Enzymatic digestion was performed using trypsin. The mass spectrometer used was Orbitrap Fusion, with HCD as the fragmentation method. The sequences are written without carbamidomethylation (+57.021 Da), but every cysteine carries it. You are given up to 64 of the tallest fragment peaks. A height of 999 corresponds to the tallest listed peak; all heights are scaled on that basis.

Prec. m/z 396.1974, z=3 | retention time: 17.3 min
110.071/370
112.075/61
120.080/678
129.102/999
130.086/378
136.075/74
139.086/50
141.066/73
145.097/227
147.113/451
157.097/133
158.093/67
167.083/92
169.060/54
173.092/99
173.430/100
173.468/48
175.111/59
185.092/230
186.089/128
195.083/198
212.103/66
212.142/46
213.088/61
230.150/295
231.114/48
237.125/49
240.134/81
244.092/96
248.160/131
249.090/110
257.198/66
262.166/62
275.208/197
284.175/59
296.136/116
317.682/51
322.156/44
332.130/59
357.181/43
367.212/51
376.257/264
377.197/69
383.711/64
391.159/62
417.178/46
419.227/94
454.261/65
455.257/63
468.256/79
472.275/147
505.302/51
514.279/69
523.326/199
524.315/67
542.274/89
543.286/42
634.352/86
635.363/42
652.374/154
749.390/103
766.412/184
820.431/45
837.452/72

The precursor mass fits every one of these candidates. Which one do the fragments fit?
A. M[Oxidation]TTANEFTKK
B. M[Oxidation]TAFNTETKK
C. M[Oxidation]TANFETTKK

Chosen: A (M[Oxidation]TTANEFTKK).

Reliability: firm
Ions assigned:
mz,ion
120.080,imm F
129.102,y1-H2O
130.086,y1-NH3
147.113,y1
185.092,b2-CH4SO
249.090,b2
257.198,y2-H2O
262.166,y4++
275.208,y2
317.682,y5-H2O++
332.130,b3-H2O
357.181,b4-CH4SO
376.257,y3
383.711,y6++
419.227,y7++
523.326,y4
634.352,y5-H2O
652.374,y5
749.390,y6-NH3
766.412,y6
820.431,y7-NH3
837.452,y7